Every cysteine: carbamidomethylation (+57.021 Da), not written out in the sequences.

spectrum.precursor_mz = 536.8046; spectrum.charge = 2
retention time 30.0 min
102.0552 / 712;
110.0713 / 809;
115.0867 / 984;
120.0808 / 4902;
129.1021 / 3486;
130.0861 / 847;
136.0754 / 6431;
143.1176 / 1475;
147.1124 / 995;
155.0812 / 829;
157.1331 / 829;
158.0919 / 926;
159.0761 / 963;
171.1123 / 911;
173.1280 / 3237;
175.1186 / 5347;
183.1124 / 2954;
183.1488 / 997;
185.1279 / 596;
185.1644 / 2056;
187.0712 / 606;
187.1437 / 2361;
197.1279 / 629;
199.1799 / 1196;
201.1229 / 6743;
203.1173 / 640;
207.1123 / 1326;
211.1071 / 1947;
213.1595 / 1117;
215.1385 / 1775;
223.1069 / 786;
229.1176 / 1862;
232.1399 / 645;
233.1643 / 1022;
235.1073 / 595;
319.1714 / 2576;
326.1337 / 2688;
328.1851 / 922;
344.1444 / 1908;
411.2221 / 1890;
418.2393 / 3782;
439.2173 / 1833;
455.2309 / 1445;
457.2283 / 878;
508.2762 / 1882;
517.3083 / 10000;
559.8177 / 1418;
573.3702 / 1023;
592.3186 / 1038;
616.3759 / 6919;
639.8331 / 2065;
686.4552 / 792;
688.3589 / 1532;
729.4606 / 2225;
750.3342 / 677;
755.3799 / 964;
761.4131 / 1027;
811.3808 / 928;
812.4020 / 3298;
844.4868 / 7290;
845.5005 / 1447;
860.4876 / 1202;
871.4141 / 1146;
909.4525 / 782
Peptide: EVDLVVVGSR (99%)
Molecular formula: C46H81N13O16; Calculated mass: 1071.5924 Da; Error: +2.1 ppm; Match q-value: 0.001; Precursor neutral mass: 1071.595 Da; Order not shown by the fragments: E1-V2, G8-S9
Fragment annotation: {"175.12": "y1", "319.17": "y3", "418.24": "y4", "517.31": "y5", "616.38": "y6", "729.46": "y7", "844.49": "y8", "229.12": "b2", "344.14": "b3", "457.23": "b4", "158.09": "y1-NH3", "211.11": "b2-H2O", "326.13": "b3-H2O", "439.22": "b4-H2O", "102.06": "a1", "201.12": "a2", "185.16": "internal-LV-CO", "213.16": "internal-LV", "328.19": "internal-VDL"}

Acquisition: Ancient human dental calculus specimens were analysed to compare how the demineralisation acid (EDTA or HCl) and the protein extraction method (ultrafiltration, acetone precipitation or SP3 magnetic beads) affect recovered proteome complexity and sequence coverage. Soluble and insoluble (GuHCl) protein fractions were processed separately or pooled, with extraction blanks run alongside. Recorded for this sample: organism: Homo sapiens; material: ancient dental calculus; protein fraction: insoluble (GuHCl). The digest was prepared with trypsin.